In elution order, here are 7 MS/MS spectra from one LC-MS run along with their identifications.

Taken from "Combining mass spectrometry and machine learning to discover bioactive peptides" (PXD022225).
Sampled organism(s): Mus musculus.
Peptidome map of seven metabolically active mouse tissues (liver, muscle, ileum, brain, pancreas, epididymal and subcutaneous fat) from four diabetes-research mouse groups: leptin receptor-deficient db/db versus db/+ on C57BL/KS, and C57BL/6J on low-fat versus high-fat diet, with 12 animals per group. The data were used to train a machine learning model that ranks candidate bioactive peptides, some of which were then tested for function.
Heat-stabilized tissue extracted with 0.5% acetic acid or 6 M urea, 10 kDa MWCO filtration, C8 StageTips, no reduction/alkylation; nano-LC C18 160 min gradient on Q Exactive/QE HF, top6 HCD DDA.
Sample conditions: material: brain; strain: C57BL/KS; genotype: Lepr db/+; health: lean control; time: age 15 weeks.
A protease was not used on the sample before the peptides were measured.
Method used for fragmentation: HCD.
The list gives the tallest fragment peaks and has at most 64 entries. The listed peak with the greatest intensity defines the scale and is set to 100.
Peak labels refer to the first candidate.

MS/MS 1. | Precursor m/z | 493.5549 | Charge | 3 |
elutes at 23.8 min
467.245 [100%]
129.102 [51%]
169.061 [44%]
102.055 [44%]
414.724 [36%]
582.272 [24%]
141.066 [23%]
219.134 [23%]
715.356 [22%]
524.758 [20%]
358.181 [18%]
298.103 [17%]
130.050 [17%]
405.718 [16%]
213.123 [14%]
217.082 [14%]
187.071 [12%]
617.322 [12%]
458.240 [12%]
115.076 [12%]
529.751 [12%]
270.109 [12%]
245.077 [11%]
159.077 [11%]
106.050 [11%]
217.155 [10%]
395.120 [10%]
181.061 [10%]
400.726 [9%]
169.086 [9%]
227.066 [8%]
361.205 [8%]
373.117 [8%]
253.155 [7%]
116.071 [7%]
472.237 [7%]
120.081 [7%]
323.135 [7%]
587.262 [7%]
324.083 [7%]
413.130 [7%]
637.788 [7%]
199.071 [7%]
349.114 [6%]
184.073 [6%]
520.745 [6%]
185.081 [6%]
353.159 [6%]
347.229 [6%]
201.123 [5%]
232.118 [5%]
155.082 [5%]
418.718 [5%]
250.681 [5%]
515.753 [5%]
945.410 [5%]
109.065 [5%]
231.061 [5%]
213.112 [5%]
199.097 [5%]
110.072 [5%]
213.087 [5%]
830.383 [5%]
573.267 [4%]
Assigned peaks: 106.050 y1; 219.134 y2; 347.229 y3; 361.205 y6(2+); 418.718 y7(2+); 467.245 y8(2+); 524.758 y9(2+); 582.272 y10(2+); 187.071 b2; 201.123 y2-H2O; 458.240 y8-H2O(2+); 515.753 y9-H2O(2+); 573.267 y10-H2O(2+); 637.788 y11-H2O(2+); 169.061 b2-H2O; 298.103 b3-H2O; 413.130 b4-H2O; 102.055 a1; 159.077 a2; 213.087 int DP; 217.082 int ED-CO; 227.066 int ED-H2O; 231.061 int DD; 245.077 int ED; 587.262 int PDRSM; 715.356 int PDRSMK
Top candidate: EGEDDPDRSMKLS
Posterior probability: 0.99
Modifications: none
Bonds covered: 9 of 12

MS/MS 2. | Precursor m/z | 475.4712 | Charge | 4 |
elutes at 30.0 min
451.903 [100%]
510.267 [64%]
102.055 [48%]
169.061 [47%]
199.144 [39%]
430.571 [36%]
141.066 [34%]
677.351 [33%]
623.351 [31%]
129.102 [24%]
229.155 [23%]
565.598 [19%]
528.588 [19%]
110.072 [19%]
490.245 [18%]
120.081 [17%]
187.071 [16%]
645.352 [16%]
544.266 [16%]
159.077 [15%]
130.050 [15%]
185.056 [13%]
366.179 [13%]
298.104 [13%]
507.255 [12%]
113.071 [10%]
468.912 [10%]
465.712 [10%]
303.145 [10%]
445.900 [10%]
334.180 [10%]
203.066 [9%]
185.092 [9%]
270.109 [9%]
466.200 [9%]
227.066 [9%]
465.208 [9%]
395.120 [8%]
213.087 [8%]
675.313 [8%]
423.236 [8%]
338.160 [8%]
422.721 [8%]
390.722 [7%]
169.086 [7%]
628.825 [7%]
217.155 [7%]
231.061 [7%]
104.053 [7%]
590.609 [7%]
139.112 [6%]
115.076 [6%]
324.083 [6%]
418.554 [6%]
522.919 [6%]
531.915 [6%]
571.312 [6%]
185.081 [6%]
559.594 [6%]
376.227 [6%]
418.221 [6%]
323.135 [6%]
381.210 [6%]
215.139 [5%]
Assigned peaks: 423.236 y3; 510.267 y4; 623.351 y5; 376.227 y6(2+); 571.312 y9(2+); 381.210 y9(3+); 628.825 y10(2+); 677.351 y11(2+); 451.903 y11(3+); 490.245 y12(3+); 528.588 y13(3+); 590.609 y15(3+); 187.071 b2; 645.352 y11-CH4SO(2+); 169.061 b2-H2O; 298.104 b3-H2O; 102.055 a1; 159.077 a2; 185.092 int DP-CO; 203.066 int DD-CO; 213.087 int DP; 231.061 int DD; 104.053 immonium M; 120.081 immonium F
Top candidate: EGEDDPDRSM(+15.99)KLSFRT
Posterior probability: 0.99
Modifications: oxidation on M10
Bonds covered: 11 of 15

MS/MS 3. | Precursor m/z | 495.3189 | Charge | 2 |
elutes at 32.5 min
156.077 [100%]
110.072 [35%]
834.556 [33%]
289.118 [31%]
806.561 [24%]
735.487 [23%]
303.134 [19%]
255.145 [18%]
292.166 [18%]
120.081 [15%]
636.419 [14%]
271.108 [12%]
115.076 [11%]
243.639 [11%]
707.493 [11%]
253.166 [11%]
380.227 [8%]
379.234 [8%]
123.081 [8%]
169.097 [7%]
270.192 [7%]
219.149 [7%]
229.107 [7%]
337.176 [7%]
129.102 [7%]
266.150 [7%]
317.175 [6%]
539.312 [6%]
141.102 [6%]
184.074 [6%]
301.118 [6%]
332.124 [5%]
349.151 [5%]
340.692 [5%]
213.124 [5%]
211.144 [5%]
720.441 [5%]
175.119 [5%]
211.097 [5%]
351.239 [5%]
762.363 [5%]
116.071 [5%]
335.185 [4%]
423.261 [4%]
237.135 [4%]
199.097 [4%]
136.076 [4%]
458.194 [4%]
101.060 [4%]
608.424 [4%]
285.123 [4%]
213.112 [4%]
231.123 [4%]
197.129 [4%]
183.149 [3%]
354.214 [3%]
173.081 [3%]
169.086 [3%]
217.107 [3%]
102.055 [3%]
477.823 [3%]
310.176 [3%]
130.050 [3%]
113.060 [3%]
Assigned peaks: 156.077 y1; 255.145 y2; 354.214 y3; 720.441 y7; 270.192 b2; 636.419 b6; 735.487 b7; 834.556 b8; 237.135 y2-H2O; 253.166 b2-NH3; 608.424 a6; 707.493 a7; 806.561 a8; 110.072 immonium H
Top candidate: LRPGLVVVH
Posterior probability: 0.98
Modifications: none
Bonds covered: 4 of 8

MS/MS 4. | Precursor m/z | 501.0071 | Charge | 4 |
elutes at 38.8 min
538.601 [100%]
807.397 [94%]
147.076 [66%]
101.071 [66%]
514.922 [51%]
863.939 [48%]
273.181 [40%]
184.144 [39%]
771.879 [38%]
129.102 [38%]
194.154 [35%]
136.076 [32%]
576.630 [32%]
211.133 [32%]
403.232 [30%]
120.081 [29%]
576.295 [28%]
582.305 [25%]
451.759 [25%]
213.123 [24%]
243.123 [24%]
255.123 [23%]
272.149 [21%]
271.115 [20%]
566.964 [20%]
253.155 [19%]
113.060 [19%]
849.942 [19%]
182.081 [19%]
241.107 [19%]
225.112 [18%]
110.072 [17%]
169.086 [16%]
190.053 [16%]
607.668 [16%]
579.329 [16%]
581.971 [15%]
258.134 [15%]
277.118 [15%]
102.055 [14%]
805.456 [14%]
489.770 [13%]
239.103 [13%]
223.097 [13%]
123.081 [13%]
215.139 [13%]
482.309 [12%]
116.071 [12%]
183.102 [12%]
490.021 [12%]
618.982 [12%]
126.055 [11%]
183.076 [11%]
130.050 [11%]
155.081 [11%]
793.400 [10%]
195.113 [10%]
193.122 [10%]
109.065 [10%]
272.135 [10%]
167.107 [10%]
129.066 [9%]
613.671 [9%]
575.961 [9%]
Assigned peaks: 147.076 y2; 272.135 b2; 771.879 b13(2+); 514.922 b13(3+); 807.397 b14(2+); 538.601 b14(3+); 863.939 b15(2+); 576.295 b15(3+); 618.982 b16(3+); 129.066 y2-H2O; 101.071 immonium Q; 102.055 immonium E; 576.630 b15(3+) 13C
Top candidate: RDQKLSELDDRADALQAG
Posterior probability: 0.90
Modifications: none
Bonds covered: 5 of 17

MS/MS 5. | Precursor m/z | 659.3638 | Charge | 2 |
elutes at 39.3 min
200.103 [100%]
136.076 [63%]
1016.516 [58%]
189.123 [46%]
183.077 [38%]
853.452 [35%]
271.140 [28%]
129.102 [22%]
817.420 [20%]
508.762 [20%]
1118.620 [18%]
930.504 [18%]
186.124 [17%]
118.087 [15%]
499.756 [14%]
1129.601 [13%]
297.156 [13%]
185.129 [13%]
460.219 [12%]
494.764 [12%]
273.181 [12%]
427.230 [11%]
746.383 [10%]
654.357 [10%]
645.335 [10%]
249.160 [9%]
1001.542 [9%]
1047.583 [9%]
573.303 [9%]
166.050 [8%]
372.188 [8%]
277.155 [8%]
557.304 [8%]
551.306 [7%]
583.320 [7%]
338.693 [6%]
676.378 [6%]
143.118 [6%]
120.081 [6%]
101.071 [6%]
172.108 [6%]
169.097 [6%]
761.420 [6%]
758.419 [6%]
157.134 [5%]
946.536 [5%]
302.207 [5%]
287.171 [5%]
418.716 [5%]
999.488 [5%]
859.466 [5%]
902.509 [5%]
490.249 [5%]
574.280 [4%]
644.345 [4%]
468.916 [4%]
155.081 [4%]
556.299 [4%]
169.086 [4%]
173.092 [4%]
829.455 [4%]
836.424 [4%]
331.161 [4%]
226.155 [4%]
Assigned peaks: 118.087 y1; 189.123 y2; 302.207 y3; 761.420 y7; 946.536 y9; 1047.583 y10; 1118.620 y11; 200.103 b2; 271.140 b3; 372.188 b4; 557.304 b6; 654.357 b7; 853.452 b9; 427.230 b9(2+); 1016.516 b10; 508.762 b10(2+); 1129.601 b11; 551.306 y11-NH3(2+); 183.077 b2-NH3; 836.424 b9-NH3; 418.716 b9-NH3(2+); 999.488 b10-NH3; 499.756 b10-H2O(2+); 556.299 b11-H2O(2+); 172.108 a2; 155.081 int AT-H2O; 157.134 int IA-CO; 169.097 int PA; 173.092 int AT; 185.129 int IA; 186.124 int GK; 226.155 int KP; 249.160 int YI-CO; 277.155 int YI; 287.171 int TGK; 297.156 int PAQ; 460.219 int PAQY; 573.303 int PAQYI; 101.071 immonium Q; 136.076 immonium Y
Top candidate: AQATGKPAQYIAV
Posterior probability: 0.99
Modifications: none
Bonds covered: 9 of 12

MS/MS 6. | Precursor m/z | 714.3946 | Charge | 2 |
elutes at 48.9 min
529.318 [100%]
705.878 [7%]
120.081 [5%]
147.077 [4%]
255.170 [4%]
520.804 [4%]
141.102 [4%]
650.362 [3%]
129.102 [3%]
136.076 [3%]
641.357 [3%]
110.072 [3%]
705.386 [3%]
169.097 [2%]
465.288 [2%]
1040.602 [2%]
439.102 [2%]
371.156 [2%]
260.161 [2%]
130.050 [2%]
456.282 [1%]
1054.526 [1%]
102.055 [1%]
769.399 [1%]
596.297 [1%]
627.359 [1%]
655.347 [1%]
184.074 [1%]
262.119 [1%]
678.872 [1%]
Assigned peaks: 147.077 y1; 260.161 y2; 529.318 y8(2+); 678.872 y11(2+); 169.097 b2; 371.156 b4; 641.357 b11(2+); 130.050 y1-NH3; 1040.602 y8-NH3; 520.804 y8-NH3(2+); 141.102 a2; 705.386 parent-H2O(2+); 705.878 parent-NH3(2+); 120.081 immonium F
Top candidate: APSDPRLRQFLQ
Posterior probability: 0.90
Modifications: none
Bonds covered: 5 of 11

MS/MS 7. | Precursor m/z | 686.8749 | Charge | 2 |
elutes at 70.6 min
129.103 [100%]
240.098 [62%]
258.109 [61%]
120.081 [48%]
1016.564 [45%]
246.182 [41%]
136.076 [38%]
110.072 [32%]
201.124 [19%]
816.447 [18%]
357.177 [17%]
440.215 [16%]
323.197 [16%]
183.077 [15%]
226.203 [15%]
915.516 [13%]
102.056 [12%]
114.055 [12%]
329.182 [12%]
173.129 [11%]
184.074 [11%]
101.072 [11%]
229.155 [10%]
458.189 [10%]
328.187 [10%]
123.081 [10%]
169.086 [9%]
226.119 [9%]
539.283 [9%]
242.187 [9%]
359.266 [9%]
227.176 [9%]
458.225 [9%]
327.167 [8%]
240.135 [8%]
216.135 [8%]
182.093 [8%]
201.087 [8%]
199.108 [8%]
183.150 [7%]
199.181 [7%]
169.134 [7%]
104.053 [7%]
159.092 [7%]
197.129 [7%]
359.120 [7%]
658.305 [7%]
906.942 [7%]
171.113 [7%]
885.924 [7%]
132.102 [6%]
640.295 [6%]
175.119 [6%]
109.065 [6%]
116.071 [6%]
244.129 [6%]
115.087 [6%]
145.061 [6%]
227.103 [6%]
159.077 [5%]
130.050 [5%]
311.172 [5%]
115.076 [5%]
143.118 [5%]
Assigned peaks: 246.182 y2; 359.266 y3; 816.447 y7; 915.516 y8; 1016.564 y9; 114.055 b1; 201.087 b2; 258.109 b3; 357.177 b4; 458.225 b5; 229.155 y2-NH3; 183.077 b2-H2O; 240.098 b3-H2O; 440.215 b5-H2O; 539.283 b6-H2O; 329.182 a4; 226.119 int SGV-H2O; 244.129 int SGV; 359.120 int NDE; 458.189 int VNDE; 102.056 immonium E
Top candidate: (+42.01)-ASGVTVNDEVIKV
Posterior probability: 0.99
Modifications: acetylation on the N-terminus
Bonds covered: 8 of 12